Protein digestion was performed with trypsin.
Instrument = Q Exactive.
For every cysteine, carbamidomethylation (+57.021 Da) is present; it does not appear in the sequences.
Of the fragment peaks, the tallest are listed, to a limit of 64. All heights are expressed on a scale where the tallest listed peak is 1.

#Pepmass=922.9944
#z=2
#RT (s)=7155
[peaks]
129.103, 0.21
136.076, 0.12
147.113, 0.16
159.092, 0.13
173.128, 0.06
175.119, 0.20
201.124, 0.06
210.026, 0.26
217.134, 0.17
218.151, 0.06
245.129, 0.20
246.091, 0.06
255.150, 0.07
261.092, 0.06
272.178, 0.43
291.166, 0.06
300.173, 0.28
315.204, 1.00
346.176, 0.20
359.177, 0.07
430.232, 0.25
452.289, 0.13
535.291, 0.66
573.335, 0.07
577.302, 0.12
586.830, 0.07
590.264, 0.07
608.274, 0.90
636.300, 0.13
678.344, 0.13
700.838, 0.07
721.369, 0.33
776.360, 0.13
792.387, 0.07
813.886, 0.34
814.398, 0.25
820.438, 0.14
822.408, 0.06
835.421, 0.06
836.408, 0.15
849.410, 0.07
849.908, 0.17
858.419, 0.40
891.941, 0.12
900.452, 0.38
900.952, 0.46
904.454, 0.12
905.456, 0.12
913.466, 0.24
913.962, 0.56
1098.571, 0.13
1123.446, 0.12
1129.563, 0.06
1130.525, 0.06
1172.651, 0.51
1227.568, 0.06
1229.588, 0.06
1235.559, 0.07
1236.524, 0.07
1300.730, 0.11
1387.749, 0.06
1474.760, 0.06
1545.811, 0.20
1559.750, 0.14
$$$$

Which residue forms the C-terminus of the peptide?
K, that is, lysine.

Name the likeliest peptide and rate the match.
1. WLASSGAPAAIVWPFSGK, strong

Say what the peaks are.
129.103: y_1-H2O
147.113: y_1
159.092: immonium W
272.178: a_2
291.166: y_3
300.173: b_2
452.289: internal-PAAIV
535.291: y_5
586.830: y_11^2
721.369: y_6
820.438: y_7
1172.651: y_11
1300.730: y_13
1387.749: y_14
1474.760: y_15
1545.811: y_16

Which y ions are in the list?
y1, y3, y5, y6, y7, y11, y13, y14, y15 and y16.

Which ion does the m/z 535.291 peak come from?
Assignment for m/z 535.291: y_5, i.e. the last 5 residues (PFSGK), charge 1+.